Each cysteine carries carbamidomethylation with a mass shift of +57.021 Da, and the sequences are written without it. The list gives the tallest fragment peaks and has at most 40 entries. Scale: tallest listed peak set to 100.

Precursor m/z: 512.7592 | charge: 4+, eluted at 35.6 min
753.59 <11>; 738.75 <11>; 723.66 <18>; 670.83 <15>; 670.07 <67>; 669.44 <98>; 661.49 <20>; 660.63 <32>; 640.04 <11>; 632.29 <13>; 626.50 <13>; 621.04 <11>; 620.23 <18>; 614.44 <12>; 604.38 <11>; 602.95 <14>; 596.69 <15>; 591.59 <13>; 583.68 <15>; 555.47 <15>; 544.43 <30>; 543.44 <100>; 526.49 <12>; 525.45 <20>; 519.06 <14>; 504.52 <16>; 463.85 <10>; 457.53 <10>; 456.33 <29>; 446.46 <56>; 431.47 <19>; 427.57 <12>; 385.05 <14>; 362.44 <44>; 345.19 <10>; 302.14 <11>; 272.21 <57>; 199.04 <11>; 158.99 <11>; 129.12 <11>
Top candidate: CKGHLGHVFEDGPAPTGLR
Est. probability: 0.99
Runners-up: -
Explained intensity: 50%; Backbone bonds with an ion: 8 of 18; Taxon: Methylorubrum extorquens; Observed mass: 2047.008 Da
Ions assigned:
y3: 345.19
y4: 446.46
y5: 543.44
y6: 614.44
y8^2+: 385.05
b9^2+: 519.06
b10^2+: 583.68
b12^2+: 669.44
b14^2+: 753.59
y5-H2O: 525.45
b12-H2O^2+: 660.63
b2-NH3 or y5^2+: 272.21
y5 iso1: 544.43

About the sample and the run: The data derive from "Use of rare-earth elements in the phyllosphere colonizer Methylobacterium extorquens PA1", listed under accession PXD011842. Organism: Methylorubrum extorquens PA1. Protein digestion was performed with trypsin. Spectra were acquired by HCD fragmentation; the instrument was Orbitrap Fusion. The fragment scans are low resolution (about ±0.5 m/z).